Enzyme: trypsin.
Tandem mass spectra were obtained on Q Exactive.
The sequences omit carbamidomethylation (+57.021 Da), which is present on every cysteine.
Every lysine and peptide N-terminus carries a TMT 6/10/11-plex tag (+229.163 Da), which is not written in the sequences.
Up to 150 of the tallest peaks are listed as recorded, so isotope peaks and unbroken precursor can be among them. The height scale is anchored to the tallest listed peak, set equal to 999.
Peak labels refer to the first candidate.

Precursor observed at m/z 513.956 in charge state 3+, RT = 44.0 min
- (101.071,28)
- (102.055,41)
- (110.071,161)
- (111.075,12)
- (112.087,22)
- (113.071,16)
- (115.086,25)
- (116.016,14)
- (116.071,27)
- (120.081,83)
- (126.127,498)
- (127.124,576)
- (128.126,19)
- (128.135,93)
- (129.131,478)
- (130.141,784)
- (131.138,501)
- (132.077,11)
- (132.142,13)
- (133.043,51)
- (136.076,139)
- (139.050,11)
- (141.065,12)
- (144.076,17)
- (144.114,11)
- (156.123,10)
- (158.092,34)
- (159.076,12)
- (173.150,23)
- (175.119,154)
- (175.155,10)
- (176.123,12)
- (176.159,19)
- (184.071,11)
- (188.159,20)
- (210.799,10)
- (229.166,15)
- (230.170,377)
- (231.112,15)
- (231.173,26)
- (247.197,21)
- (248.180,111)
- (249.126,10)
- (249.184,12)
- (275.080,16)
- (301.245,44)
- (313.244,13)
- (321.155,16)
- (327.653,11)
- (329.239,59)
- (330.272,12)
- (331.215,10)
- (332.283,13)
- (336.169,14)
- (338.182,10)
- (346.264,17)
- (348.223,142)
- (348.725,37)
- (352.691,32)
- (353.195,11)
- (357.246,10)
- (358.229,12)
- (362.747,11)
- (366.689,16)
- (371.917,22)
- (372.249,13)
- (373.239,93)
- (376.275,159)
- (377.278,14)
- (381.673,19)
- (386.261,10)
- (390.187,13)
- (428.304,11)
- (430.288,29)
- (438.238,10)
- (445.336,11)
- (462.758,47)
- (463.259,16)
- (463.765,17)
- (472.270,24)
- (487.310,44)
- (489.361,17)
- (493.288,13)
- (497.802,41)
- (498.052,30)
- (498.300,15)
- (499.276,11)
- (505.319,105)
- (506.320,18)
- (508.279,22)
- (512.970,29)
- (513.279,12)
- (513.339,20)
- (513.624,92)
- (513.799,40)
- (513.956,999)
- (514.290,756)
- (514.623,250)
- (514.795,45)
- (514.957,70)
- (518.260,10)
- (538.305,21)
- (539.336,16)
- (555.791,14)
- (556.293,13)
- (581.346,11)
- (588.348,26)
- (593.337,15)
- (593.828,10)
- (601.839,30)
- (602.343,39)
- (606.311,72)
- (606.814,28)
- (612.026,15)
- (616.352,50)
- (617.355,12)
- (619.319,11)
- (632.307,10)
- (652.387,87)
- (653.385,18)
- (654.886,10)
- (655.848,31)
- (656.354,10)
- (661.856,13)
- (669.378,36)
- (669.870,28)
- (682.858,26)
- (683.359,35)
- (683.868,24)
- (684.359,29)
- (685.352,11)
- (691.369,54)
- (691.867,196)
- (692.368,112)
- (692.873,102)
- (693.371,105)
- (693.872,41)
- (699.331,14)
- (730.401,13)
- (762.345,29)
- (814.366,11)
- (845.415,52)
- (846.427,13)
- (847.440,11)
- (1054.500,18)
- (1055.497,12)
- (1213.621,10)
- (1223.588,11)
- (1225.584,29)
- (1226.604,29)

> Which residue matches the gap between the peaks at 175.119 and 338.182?
Gap: 163.063 | Match: tyrosine (Y) | Residue mass: 163.063

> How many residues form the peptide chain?
It contains 9 residues.

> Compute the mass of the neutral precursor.
With 1.00728 as the proton mass, (m/z − 1.00728) × 3 = 1538.846 Da.

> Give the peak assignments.
y1	175.12
y2	338.18
y3^2	348.22
y5^2	462.76
y7^2	555.79
y8^2	606.31
b1	329.24
b2	430.29
b3	487.31
b4	616.35
b5	730.40
b6	845.42
b7^2	601.84
y1-NH3	158.09
y2-NH3	321.16
b7-NH3^2	593.34
a1	301.25
precursor-NH3^3	508.28
precursor^3	513.96
imm E	102.06
imm R-NH3	112.09
imm Y	136.08
tag ion	230.17
reporter	126.13
reporter	127.12
reporter	128.13
reporter	128.14
reporter	129.13
reporter	130.14
reporter	131.14
reporter isotope	132.14
y1 isotope	176.12
tag ion isotope	231.17
y3^2 isotope	348.73
y5^2 isotope	463.26
y5^2 2nd isotope	463.77
precursor^3 isotope	514.29
precursor^3 2nd isotope	514.62
precursor^3 3rd isotope	514.96
y7^2 isotope	556.29
b7^2 isotope	602.34
y8^2 isotope	606.81
b4 isotope	617.36

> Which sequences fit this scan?
VTGENDKYR [firm]

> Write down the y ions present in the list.
y1, y2, y3, y5, y7 and y8.

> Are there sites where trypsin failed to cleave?
Total missed: 1 (after K7).